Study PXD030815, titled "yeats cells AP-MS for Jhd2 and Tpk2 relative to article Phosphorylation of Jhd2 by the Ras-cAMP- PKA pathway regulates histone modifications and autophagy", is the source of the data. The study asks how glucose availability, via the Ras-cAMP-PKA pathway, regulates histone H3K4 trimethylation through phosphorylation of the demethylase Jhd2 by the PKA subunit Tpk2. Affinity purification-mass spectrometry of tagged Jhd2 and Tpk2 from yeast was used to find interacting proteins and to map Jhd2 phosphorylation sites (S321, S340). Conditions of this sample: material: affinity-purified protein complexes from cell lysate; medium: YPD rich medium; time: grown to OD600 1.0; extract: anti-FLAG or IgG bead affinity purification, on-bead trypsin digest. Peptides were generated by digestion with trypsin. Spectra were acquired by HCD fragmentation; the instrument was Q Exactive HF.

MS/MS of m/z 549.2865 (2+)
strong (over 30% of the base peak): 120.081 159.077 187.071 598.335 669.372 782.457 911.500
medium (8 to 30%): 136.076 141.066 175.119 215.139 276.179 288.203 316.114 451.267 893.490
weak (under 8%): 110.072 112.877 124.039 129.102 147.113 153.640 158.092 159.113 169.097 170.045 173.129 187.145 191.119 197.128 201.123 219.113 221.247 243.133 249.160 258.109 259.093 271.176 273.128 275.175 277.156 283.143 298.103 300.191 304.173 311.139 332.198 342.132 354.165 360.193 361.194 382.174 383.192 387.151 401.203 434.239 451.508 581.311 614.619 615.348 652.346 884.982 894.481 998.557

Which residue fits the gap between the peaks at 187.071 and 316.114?
The two peaks differ by 129.043; this matches glutamate (E), residue mass 129.043.

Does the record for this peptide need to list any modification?
The answer is no.

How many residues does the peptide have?
A total of 9 residues.

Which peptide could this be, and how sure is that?
GEELAFYLR (firm, 99%)

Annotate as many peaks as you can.
y1 +R 175.119; y2 +L 288.203; y3 +Y 451.267; y4 +F 598.335; y5 +A 669.372; y6 +L 782.457; y7 +E 911.500; b2 +GE 187.071; b3 +E 316.114; y1-NH3 158.092; y2-NH3 271.176; y3-NH3 434.239; y4-NH3 581.311; y5-NH3 652.346; y7-H2O 893.490; y7-NH3 894.481; b3-H2O 298.103; a2 159.077; AF-CO internal 191.119; EL-CO internal 215.139; AF internal 219.113; EL internal 243.133; YL-CO internal 249.160; EE internal 259.093; YL internal 277.156; FY-CO internal 283.143; FY internal 311.139; LAF internal 332.198; AFY internal 382.174; immonium F 120.081; immonium Y 136.076

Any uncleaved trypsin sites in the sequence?
There are none.

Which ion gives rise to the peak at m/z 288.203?
m/z 288.203 is labelled y2, which refers to the last 2 residues (LR), charge 1+.